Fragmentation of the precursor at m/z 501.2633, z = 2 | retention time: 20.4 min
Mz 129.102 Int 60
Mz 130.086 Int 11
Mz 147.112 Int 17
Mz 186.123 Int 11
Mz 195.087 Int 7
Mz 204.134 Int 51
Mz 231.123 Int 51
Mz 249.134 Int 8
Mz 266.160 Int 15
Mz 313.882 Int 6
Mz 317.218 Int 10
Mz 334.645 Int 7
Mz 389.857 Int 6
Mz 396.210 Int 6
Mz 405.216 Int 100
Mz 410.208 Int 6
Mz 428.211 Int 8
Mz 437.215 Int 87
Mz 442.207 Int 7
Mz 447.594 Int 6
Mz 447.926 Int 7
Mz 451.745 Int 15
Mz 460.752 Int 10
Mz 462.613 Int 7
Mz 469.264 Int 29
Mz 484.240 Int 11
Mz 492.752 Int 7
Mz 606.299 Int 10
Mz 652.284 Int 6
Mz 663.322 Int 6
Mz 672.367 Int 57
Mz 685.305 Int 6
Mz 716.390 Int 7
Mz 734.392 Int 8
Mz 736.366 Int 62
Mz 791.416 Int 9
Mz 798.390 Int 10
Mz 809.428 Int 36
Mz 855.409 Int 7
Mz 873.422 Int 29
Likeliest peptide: KHGM[Oxidation]QSLGK (0.99)
Precursor error: -0.4 ppm | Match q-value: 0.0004
Fragment matches: 129.102 (y1-H2O) | 130.086 (y1-NH3) | 147.112 (y1) | 186.123 (y2-H2O) | 195.087 (int. HG) | 204.134 (y2) | 249.134 (b2-NH3) | 266.160 (b2) | 317.218 (y3) | 334.645 (b6-NH3^2) | 405.216 (y8-CH4SO^2) | 428.211 (b8^2) | 437.215 (y8^2) | 469.264 (parent-CH4SO^2) | 492.752 (parent-NH3^2) | 672.367 (y7-CH4SO) | 685.305 (b6) | 734.392 (b7-CH4SO) | 736.366 (y7) | 791.416 (b8-CH4SO) | 798.390 (b7) | 809.428 (y8-CH4SO) | 855.409 (b8) | 873.422 (y8)

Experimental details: Proteolytic enzyme: trypsin. The mass spectrometer used for acquisition was Orbitrap Fusion.